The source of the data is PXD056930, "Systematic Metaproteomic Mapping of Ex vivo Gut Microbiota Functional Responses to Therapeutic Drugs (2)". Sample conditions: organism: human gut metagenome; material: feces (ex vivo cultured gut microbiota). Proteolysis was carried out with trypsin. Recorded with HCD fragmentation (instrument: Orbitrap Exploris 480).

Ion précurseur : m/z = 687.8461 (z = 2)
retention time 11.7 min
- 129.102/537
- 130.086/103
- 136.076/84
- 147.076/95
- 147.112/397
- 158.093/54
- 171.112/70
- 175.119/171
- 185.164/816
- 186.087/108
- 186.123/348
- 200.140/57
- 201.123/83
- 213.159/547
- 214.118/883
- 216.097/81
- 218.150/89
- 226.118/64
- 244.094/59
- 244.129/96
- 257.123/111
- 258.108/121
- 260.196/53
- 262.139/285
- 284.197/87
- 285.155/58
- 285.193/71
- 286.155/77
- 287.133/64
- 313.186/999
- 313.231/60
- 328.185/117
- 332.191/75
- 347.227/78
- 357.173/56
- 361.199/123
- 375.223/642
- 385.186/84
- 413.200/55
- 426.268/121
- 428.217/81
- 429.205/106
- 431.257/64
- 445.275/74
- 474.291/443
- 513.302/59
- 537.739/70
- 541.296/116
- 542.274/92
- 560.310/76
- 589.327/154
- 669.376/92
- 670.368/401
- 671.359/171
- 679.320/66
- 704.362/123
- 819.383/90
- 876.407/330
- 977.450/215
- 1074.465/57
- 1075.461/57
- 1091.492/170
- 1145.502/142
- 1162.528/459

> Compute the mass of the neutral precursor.
1373.678 Da, calculated as (m/z − 1.00728) × 2.

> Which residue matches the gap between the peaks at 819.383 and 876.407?
It works out to 57.024, which fits glycine (G) (residue mass 57.021).

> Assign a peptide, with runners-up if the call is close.
IVANTGDDGGQTVK 0.99

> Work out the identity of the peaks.
185.164 a2; 213.159 b2; 129.102 y1-H2O; 1162.528 y12; 147.112 y1; 876.407 y9; 977.450 y10; 1091.492 y11; 589.327 y6; 1145.502 y12-NH3; 704.362 y7; 130.086 y1-NH3; 819.383 y8; 284.197 b3; 347.227 y3; 537.739 y11-NH3²⁺; 287.133 internal-ANT; 285.155 internal-VAN; 1075.461 y11-NH3 isotope; 1074.465 y11-NH3